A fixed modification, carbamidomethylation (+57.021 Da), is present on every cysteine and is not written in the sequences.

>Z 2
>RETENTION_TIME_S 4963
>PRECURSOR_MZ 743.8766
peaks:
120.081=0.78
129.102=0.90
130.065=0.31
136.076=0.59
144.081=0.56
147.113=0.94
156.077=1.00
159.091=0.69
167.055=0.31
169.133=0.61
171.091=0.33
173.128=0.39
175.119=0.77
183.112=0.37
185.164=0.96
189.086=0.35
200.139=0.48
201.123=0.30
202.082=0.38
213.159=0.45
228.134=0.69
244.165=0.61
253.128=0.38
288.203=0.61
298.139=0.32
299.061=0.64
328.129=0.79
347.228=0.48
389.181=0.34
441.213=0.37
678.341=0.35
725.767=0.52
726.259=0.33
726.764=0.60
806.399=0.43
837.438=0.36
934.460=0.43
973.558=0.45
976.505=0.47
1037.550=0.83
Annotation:
| m/z | ion |
|---|---|
| 120.081 | Imm-F |
| 129.102 | y(1)-H2O |
| 147.113 | y(1) |
| 189.086 | b(2) |
| 347.228 | y(3) |
| 837.438 | y(7) |
| 973.558 | y(9)-CH4SO |
| 1037.550 | y(9) |
Hits:
1. TSNFSLM(ox)TELSIK: 90%
Error: +0.1 ppm
Bond coverage: 5 of 12
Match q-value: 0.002
Protein match: Target of rapamycin complex subunit LST8 (MLST8, Q9BVC4)
Observed mass: 1485.739 Da
Order not shown by the fragments: T1-S2, N3-F4, S5-L6, M7-L10, S11-I12

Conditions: The sample comes from Homo sapiens. The protease here was trypsin. Data were collected with HCD fragmentation on Q Exactive HF.